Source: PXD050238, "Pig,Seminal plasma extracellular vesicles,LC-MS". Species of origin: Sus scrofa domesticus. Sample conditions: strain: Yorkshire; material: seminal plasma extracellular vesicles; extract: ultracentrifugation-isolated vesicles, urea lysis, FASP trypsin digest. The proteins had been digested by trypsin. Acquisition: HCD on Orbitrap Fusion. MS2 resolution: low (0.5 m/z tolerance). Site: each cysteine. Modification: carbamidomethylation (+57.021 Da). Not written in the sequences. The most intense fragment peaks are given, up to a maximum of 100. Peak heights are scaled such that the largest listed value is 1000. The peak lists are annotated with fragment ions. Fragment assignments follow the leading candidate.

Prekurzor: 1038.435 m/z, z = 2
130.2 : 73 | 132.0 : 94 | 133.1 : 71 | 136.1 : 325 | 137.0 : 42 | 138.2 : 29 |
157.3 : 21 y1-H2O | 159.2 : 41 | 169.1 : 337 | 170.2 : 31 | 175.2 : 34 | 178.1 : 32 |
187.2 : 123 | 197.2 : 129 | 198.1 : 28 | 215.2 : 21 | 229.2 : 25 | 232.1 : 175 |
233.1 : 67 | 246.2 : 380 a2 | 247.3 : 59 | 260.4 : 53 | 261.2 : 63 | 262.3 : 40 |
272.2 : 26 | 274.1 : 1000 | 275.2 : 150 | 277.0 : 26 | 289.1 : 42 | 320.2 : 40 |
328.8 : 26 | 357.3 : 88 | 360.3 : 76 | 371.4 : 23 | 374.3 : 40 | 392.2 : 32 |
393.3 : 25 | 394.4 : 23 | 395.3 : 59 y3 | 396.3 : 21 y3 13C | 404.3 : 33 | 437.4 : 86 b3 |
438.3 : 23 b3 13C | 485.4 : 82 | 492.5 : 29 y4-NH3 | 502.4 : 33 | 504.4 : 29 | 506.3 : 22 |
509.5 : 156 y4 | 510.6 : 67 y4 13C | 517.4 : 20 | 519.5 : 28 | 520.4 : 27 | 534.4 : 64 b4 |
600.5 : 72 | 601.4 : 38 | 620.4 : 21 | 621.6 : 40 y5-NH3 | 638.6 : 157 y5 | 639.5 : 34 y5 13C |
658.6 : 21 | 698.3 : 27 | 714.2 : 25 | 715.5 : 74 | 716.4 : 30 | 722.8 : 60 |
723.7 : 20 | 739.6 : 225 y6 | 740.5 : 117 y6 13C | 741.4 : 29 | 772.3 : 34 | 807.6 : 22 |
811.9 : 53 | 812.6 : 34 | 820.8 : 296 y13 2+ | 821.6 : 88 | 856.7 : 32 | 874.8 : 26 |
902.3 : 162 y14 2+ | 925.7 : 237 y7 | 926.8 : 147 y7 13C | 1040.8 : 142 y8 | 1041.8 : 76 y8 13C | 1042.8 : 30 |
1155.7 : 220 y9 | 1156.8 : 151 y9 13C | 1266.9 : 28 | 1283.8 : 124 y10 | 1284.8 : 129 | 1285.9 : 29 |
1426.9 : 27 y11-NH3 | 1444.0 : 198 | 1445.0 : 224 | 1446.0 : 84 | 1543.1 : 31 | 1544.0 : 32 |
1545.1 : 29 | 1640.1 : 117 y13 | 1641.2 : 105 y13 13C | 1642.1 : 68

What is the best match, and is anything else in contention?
{"SWYPVCQDDWTENYGR": "almost certain, 99%"}